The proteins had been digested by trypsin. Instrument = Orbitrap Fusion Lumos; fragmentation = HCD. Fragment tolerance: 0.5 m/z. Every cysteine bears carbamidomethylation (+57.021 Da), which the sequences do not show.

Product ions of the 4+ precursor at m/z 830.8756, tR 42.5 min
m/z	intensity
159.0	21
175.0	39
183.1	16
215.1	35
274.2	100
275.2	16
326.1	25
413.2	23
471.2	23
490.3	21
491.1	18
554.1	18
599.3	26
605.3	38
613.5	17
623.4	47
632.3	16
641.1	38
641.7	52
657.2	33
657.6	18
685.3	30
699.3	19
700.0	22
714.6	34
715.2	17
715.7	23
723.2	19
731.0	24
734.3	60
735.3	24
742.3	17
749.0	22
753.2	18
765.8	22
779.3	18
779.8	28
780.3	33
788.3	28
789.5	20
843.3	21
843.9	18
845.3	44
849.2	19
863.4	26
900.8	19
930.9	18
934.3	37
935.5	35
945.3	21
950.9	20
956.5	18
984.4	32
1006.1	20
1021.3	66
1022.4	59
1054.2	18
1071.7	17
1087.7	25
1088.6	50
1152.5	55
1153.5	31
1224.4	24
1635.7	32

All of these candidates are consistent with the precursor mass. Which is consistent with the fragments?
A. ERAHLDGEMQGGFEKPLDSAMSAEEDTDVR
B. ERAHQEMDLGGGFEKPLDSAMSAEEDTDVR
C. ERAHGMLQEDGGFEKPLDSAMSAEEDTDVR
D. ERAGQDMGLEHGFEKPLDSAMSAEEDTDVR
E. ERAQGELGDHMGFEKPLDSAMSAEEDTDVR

D, namely ERAGQDMGLEHGFEKPLDSAMSAEEDTDVR. Tally of matched b and y ions: 20 for A, 21 for B, 20 for C, 24 for D and 22 for E.

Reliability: 99%
Annotation:
- y1, 175.0
- y2, 274.2
- y4, 490.3
- y5, 605.3
- y6, 734.3
- y7, 863.4
- y8, 934.3
- y9, 1021.3
- y10, 1152.5
- y15, 1635.7
- b6, 657.2
- b7, 788.3
- b8, 845.3
- b11, 1224.4
- b12²⁺, 641.7
- b14²⁺, 779.3
- b15²⁺, 843.3
- b18²⁺, 1006.1
- b19³⁺ or y19³⁺, 700.0
- y6 13C, 735.3
- y10 13C, 1153.5